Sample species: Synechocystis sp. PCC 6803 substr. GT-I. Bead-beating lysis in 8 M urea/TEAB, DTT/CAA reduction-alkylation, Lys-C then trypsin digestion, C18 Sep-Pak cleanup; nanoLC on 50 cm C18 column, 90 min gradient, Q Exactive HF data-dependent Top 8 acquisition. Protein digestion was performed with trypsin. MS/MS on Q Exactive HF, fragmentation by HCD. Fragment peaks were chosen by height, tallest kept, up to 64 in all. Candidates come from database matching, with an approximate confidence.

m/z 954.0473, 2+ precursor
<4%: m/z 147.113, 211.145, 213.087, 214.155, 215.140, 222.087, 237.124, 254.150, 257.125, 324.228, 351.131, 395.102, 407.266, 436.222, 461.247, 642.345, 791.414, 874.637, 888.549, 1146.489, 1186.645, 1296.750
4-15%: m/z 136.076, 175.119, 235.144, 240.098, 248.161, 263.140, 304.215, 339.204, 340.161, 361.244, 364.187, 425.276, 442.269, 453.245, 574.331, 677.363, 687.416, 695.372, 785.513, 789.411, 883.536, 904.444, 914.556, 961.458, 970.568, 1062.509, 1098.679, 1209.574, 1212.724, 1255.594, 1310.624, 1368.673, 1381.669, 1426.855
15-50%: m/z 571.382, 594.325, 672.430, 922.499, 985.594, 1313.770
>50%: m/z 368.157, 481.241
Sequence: [-17.0265]-QQQLLTNLAELTPLLTK (99%)
Mods: cyclisation to pyroglutamate on the N-terminus | Elemental formula: C86H147N21O27 | Calculated mass: 1906.0775 Da | Bonds covered: 14 of 16 | Taxon: Synechocystis sp. | Observed mass: 1906.080 Da | Residues the ladder does not order: Q1-Q2, P13-L14
Annotation: y(1) at 147.11 | PL internal at 211.15 | LT internal at 215.14 | b(2)-H2O at 222.09 | b(2) at 240.10 | y(2) at 248.16 | QQ internal at 257.13 | PLL internal at 324.23 | a(3) at 340.16 | b(3)-NH3 at 351.13 | y(3) at 361.24 | b(3) at 368.16 | LTPL internal at 425.28 | LLTN internal at 442.27 | a(4) at 453.25 | b(4) at 481.24 | y(5) at 571.38 | b(5) at 594.33 | y(6) at 672.43 | b(6)-H2O at 677.36 | b(6) at 695.37 | y(7) at 785.51 | y(8) at 914.56 | b(8) at 922.50 | y(9) at 985.59 | y(10) at 1098.68 | y(11) at 1212.72 | y(12)-NH3 at 1296.75 | y(12) at 1313.77 | y(13) at 1426.86